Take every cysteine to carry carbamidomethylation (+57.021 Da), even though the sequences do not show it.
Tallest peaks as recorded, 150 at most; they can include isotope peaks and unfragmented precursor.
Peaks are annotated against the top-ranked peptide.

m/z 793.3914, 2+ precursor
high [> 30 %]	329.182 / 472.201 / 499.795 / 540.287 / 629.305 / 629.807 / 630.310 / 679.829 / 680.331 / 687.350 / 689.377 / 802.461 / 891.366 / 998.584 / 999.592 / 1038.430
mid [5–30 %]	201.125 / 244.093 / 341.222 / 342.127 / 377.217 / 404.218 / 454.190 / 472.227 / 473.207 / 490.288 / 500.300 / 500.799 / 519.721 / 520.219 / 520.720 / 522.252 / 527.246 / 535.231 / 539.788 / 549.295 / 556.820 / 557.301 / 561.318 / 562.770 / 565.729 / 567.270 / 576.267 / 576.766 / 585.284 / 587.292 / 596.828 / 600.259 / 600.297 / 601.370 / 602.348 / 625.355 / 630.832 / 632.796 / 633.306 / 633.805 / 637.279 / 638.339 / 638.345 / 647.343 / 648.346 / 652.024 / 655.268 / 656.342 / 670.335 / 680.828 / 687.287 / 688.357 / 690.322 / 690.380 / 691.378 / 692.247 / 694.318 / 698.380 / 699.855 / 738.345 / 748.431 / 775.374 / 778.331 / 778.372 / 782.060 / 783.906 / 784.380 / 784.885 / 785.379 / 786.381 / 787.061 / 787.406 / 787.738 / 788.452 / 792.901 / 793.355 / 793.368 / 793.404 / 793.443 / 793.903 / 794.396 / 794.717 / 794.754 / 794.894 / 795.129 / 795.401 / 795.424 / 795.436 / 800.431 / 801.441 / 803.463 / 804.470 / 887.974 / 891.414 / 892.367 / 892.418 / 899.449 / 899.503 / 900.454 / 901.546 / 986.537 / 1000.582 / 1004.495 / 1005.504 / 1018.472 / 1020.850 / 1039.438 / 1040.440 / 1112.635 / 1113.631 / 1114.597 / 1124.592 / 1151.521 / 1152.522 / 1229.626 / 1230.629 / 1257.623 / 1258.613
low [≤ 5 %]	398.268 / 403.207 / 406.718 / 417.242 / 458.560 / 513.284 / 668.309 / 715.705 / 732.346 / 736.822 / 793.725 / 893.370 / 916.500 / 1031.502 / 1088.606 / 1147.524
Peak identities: {"377.217": "y3", "540.287": "y4", "687.350": "y5", "800.431": "y6", "899.503": "y7", "986.537": "y8", "1114.597": "y9", "1229.626": "y10", "244.093": "b3", "472.201": "b5", "600.259": "b6", "687.287": "b7", "899.449": "b9", "670.335": "y5-NH3", "549.295": "y9-NH3^2", "454.190": "b5-H2O", "784.380": "precursor-H2O^2", "784.885": "precursor-NH3^2", "473.207": "b5+i", "688.357": "y5+i", "900.454": "b9+i", "1230.629": "y10+i"}
Rank 1: AGDIDQSVIFYMVK 0.90
PTMs: none; Elemental formula: C72H112N16O22S; Precursor error: -11.0 ppm; Backbone bonds with an ion: 9 of 13; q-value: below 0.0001; Measured neutral mass: 1584.768 Da; Order not shown by the fragments: A1-D3, M12-K14
Probable second peptide in the scan: M(ox)NHYETVFILNPVLSEVQVK (3+), giving y5 602.348, y6 689.377, y7 802.461, b7 891.366, y9 998.584, b8 1038.430, b9 1151.521

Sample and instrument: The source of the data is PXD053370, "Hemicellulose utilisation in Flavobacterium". Organism of origin: Flavobacterium sp. F52. Conditions of this sample: strain: DSM2064 (UW101); material: whole cells; medium: minimal A medium with xyloglucan. Protease for the digest: trypsin. Acquired on Orbitrap Fusion.